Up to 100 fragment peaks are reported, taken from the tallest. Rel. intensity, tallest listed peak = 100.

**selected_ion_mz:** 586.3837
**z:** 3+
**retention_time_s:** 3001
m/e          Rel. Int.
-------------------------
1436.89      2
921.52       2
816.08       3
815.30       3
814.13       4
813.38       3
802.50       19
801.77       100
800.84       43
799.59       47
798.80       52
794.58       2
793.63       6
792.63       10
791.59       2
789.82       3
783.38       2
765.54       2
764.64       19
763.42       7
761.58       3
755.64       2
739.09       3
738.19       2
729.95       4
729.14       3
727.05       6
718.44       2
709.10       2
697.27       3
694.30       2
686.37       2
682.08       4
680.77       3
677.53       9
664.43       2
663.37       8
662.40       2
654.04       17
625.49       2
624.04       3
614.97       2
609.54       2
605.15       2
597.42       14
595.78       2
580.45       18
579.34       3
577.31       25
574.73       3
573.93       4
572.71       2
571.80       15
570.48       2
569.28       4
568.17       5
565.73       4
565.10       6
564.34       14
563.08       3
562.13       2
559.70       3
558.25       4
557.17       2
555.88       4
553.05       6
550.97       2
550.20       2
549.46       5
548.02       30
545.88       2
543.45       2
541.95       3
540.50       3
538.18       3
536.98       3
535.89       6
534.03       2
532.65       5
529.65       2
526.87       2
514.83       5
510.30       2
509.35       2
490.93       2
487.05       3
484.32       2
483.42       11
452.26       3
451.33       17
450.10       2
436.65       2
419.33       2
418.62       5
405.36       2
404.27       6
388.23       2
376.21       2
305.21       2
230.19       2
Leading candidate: (tmtpro)-VK(tmtpro)EEVLK(tmtpro)
Confidence: almost certain
Formula: C62[13C]21H144N12[15N]6O21; Monoisotopic mass: 1756.1280 Da; Matched intensity: 24%; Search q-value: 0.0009; From protein: SWI/SNF-related matrix-associated actin-dependent regulator of chromatin subfamily A containing DEAD/H box 1 (SMARCAD1, Q9H4L7); Protein's organism: Homo sapiens; Neutral mass: 1756.129 Da; Order taken from the database: none
Peak identities: 376.21 -> a1, 404.27 -> b1, 405.36 -> b1 13C, 451.33 -> y1, 452.26 -> y1 13C, 483.42 -> b3²⁺, 548.02 -> b4²⁺, 564.34 -> y2, 580.45 -> precursor-H2O³⁺, 597.42 -> b5²⁺, 654.04 -> b6²⁺, 663.37 -> y3, 664.43 -> y3 13C, 677.53 -> y6²⁺, 792.63 -> y4, 793.63 -> y4 13C, 921.52 -> y5

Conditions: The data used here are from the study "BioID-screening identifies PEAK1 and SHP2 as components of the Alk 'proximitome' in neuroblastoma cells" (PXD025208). Sample organism: Homo sapiens. Proteolytic enzyme: trypsin. Instrument used: Orbitrap Fusion Lumos. Fragmentation used: CID. Expect fragment mass errors of up to 0.5 m/z.